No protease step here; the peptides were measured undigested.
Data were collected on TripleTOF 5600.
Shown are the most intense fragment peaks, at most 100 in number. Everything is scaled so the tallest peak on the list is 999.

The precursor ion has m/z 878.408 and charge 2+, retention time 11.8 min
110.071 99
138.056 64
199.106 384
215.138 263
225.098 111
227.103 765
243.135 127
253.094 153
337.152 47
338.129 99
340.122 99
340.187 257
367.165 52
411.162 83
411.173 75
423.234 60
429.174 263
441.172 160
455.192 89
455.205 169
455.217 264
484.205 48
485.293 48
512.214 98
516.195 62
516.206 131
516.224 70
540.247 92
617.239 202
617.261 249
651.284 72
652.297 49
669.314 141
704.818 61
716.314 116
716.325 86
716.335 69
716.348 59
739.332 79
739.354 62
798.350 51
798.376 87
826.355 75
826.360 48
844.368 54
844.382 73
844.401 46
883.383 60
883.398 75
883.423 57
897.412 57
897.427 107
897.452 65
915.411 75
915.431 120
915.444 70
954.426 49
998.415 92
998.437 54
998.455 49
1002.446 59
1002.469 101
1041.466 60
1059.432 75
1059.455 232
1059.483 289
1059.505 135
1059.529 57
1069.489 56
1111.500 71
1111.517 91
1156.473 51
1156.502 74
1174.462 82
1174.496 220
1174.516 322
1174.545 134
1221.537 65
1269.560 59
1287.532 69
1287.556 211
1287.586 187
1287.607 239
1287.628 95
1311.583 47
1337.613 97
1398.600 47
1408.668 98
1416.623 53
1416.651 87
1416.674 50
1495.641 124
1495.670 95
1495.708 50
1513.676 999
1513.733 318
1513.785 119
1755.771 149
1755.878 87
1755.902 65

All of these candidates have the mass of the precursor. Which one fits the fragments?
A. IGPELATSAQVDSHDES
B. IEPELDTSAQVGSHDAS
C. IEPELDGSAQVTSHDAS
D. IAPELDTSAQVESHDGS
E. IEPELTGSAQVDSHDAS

Selected: C, IEPELDGSAQVTSHDAS.

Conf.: almost certain
Annotated peaks: 110.07 (immonium H), 215.14 (a2), 243.14 (b2), 340.19 (b3), 411.16 (y4-H2O), 429.17 (y4), 441.17 (int TSHD), 455.22 (int PELD), 516.21 (y5), 617.26 (y6), 716.33 (y7), 826.36 (y8-H2O), 844.38 (y8), 897.41 (y9-H2O), 915.41 (y9), 1002.45 (y10), 1041.47 (y11-H2O), 1059.48 (y11), 1156.47 (y12-H2O), 1174.50 (y12), 1269.56 (y13-H2O), 1287.59 (y13), 1398.60 (y14-H2O), 1416.62 (y14), 1495.67 (y15-H2O), 1513.68 (y15)